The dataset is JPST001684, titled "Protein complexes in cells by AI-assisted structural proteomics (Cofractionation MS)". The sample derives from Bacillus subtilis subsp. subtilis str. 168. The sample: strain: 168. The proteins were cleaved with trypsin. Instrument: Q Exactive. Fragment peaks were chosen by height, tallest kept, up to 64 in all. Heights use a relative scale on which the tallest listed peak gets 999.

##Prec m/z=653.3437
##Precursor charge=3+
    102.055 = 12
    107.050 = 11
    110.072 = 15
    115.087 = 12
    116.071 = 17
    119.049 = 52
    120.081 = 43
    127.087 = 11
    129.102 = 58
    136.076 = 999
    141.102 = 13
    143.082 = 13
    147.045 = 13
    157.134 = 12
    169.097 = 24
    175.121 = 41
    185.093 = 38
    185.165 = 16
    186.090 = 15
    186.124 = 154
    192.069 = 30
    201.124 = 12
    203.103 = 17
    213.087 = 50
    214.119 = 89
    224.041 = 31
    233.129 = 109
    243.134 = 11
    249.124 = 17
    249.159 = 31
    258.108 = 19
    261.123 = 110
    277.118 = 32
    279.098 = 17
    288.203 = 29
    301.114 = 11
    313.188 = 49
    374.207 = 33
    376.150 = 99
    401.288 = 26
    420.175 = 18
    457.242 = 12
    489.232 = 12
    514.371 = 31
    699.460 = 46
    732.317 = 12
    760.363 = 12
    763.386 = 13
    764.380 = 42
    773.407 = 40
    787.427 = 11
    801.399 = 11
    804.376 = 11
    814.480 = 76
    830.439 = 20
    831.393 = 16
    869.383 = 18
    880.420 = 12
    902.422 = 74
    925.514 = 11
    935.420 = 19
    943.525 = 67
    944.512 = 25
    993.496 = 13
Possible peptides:
- TTDQKGEAAIEN[+0.9840]GQLILR 98%
Modifications: deamidation on N12
Share of listed intensity explained: 16%
Bond coverage: 10 of 17
From protein: Putative dipeptidase YtjP (ytjP, O34944)
Position in protein: 244-261
Organism: Bacillus subtilis
Observed mass: 1957.009 Da
Residues whose order the peaks leave open: D3-A8, G13-Q14
Peak labels:
Imm-E: 102.055
y1: 175.121
b2-H2O: 185.093
b2: 203.103
y2: 288.203
y3: 401.288
y4: 514.371
y6: 699.460
y7: 814.480
b8: 831.393
b9: 902.422
y8-H2O: 925.514
y8: 943.525